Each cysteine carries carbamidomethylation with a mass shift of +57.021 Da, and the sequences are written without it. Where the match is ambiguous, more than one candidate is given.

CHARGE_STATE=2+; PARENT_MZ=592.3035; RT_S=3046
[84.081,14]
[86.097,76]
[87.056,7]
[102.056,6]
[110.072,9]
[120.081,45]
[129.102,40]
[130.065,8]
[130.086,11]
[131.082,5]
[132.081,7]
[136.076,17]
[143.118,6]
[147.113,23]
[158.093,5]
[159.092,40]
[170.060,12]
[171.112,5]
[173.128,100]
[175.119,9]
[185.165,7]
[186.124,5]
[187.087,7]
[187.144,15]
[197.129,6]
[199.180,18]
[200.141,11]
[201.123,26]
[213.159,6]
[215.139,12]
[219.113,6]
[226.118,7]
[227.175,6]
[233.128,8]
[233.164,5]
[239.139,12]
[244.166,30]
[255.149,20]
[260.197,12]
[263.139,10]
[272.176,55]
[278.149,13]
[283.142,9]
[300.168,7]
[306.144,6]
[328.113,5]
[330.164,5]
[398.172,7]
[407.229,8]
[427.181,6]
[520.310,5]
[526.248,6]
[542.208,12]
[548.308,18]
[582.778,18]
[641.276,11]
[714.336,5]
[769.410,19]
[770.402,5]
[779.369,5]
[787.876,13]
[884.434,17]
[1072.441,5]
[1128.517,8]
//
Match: WIDPDDVVPK
Match confidence: 90%
Alternatives: none
PTMs: none; Calculated monoisotopic mass: 1182.5921 Da; Precursor mass error: +0.3 ppm; Matched intensity: 37%; Bond coverage: 4 of 9; Observed mass: 1182.592 Da
Peaks accounted for:
ion	m/z
imm. K-NH3	84.081
imm. L/I	86.097
y1-H2O	129.102
y1-NH3	130.086
y1	147.113
imm. W	159.092
y2	244.166
a2	272.176
b2	300.168
DPD internal	328.113
PDDV internal	427.181
PDDVV internal	526.248
y7	769.410
y8	884.434

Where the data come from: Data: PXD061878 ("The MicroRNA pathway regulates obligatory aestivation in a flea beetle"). Taxonomy: Psylliodes chrysocephalus. The sample: material: whole body, adult females (pool of 4). The peptides result from digestion with trypsin. Spectra from Q Exactive, fragmentation method HCD.